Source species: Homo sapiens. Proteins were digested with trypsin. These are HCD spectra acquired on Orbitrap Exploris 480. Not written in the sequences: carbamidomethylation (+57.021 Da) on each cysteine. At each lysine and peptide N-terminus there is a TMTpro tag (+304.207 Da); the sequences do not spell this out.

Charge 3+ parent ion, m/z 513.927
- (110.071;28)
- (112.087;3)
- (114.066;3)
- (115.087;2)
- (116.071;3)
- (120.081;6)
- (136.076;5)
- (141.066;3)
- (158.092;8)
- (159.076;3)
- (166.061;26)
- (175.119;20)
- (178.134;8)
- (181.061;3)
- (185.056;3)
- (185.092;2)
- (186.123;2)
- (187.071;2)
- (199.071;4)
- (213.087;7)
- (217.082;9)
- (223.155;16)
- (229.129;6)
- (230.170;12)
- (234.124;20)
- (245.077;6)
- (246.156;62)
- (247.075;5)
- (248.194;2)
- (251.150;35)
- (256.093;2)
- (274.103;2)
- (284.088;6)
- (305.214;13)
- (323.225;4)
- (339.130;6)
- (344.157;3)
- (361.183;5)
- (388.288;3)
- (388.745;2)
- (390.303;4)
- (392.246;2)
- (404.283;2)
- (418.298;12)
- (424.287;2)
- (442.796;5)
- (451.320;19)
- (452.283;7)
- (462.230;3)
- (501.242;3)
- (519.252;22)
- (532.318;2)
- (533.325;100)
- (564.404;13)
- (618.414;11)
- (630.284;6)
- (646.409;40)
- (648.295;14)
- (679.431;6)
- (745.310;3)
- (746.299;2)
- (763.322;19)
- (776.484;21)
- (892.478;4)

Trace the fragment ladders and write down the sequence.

Precursor m/z 513.927 at 3+ works out to 1538.759 Da neutral mass.

Beginning at water plus a proton (19.018), read the y ions from the C-terminus:
y1 175.119: +156.101 = R
y2 246.156: +71.037 = A
y3 361.183: +115.027 = D
y4 462.230: +101.047 = T
y5 519.252: +57.022 = G
y6 648.295: +129.043 = E
y7 763.322: +115.027 = D
Delta (MH+ - last y): 776.44 = an open gap

b-ion series, N-terminus onward, starting at 1.007 (a proton):
b1 418.298: +417.291 = L/I with the terminal +304.21
b2 533.325: +115.027 = D
b3 646.409: +113.084 = L/I
b5 892.478: +246.069 = perhaps D + M (order unknown)

Across the two ladders, b 646.409 to the complement of y 763.322: 131.04 = M

Sequence matched: LDLMDEGTDAR (theoretical mass 1538.757 Da). The masses do not tell L from I, so that choice is not read from the ladders.

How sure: high, 99%
Labelled peaks: b2+ at 533.325, y2+ at 246.156, b3+ at 646.409, y5+ at 519.252, y1+ at 175.119, y7+ at 763.322, y6+ at 648.295, cleaved tag at 305.214, b1+ at 418.298, a3+ at 618.414, int(TD) at 217.082, y1-NH3+ at 158.092, y2-NH3+ at 229.129, int(DE) at 245.077, y6-H2O+ at 630.284, int(MD) at 247.075, y3+ at 361.183, a1+ at 390.303, int(TD-H2O) at 199.071, b5+ at 892.478, y3-NH3+ at 344.157, immonium R-NH3 at 112.087, y7-H2O+ at 745.310, y4+ at 462.230, int(GT) at 159.076, y5-H2O+ at 501.242, int(GT-H2O) at 141.066, int(GTD-H2O) at 256.093, int(GTD) at 274.103, int(EG) at 187.071, y7-NH3+ at 746.299